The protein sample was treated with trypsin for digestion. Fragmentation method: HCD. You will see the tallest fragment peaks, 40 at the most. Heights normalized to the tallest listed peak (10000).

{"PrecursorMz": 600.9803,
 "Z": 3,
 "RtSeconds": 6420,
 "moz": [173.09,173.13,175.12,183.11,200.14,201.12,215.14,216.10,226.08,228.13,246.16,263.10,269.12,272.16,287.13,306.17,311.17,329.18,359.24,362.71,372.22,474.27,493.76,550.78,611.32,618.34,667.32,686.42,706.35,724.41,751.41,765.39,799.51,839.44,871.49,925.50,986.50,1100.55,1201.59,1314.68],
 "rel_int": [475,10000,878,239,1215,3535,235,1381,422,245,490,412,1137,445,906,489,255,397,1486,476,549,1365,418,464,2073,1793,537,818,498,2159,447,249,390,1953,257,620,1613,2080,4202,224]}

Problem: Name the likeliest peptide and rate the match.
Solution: TVATNITNFDIHDIAR (prob. 99%)

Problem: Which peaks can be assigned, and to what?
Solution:
mz,ion
173.09,int. AT
173.13,a2+
175.12,y1+
183.11,b2-H2O+
200.14,int. NI-CO
201.12,b2+
215.14,int. IT
216.10,int. TN
228.13,int. NI
246.16,y2+
263.10,int. FD
269.12,int. ATN-H2O
272.16,b3+
287.13,int. ATN
306.17,y5++
311.17,int. TNI-H2O
329.18,int. TNI
359.24,y3+
362.71,y6++
474.27,y4+
493.76,y8++
550.78,y9++
611.32,y5+
706.35,y12-NH3++
724.41,y6+
765.39,y13++
839.44,y7+
986.50,y8+
1100.55,y9+
1201.59,y10+
1314.68,y11+

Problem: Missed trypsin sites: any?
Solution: Zero missed sites.

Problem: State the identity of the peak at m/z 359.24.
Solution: Identity of m/z 359.24: y3+ - the last 3 residues (IAR), charge 1+.